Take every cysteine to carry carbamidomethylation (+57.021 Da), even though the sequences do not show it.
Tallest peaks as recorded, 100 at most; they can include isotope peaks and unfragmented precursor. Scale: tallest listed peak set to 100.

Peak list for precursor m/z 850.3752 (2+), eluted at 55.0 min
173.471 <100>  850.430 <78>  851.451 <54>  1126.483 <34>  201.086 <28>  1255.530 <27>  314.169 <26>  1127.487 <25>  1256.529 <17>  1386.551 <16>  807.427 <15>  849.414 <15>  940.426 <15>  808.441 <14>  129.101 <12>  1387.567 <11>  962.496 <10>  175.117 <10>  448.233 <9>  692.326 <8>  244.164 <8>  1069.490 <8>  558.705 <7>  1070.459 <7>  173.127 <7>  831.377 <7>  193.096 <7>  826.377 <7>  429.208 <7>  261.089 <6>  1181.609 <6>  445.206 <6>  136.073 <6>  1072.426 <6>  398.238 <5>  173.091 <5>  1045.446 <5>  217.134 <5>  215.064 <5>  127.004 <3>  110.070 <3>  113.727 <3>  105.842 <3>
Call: AEIMEGENNTYCIR (0.99)
Modifications: only the fixed ones
Mass error: +1.0 ppm
Bond coverage: 8 of 13
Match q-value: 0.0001
Residues the ladder does not order: A1-E2, G6-E7, N9-Y11, C12-I13
Peak identities: 136.073: imm Y, 173.091: a2, 175.117: y1, 201.086: b2, 261.089: int. ME, 314.169: b3, 445.206: b4, 448.233: y3, 826.377: y6, 940.426: y7, 1072.426: b10-NH3, 1126.483: y9, 1127.487: y9 13C, 1255.530: y10, 1256.529: y10 13C, 1386.551: y11

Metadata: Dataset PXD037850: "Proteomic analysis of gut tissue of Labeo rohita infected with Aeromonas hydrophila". Organism(s): Labeo rohita. SDS lysis, FASP trypsin digestion, C18 tip cleanup; 1 ug peptides on Easy-nLC 1200 with Orbitrap Fusion, 120 min gradient, DDA, label-free quantification. Conditions of this sample: material: intestine tissue; treatment: vehicle (PBS injection); time: 48 hours post infection. Proteolytic enzyme: trypsin. The peptide ions were fragmented by HCD; the mass spectrometer was Orbitrap Fusion.